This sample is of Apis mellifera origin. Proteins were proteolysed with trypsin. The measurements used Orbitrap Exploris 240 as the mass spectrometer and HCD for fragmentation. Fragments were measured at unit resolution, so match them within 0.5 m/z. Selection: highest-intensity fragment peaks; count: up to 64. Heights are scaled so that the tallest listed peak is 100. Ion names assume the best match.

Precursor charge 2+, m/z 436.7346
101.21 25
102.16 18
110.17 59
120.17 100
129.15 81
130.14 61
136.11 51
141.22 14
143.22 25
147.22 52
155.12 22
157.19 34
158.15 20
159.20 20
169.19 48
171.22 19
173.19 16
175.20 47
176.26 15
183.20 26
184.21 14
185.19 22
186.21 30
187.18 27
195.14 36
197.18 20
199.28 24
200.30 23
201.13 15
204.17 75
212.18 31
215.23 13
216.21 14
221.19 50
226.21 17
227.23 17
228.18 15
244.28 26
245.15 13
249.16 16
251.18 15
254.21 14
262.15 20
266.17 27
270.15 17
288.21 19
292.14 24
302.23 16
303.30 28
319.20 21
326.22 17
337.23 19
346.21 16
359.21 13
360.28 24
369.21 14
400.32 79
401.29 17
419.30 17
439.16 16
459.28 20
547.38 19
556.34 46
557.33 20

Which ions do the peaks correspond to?
mz,ion
147.22,y1 +K
204.17,y2 +G
303.30,y3 +V
400.32,y4 +P
547.38,y5 +F
212.18,b2 +NP
326.22,b3 +N
129.15,y1-18
186.21,y2-18
195.14,b2-17
120.17,F immonium
401.29,y4+i

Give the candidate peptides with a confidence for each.
  NPNFPVGK: very high, 99%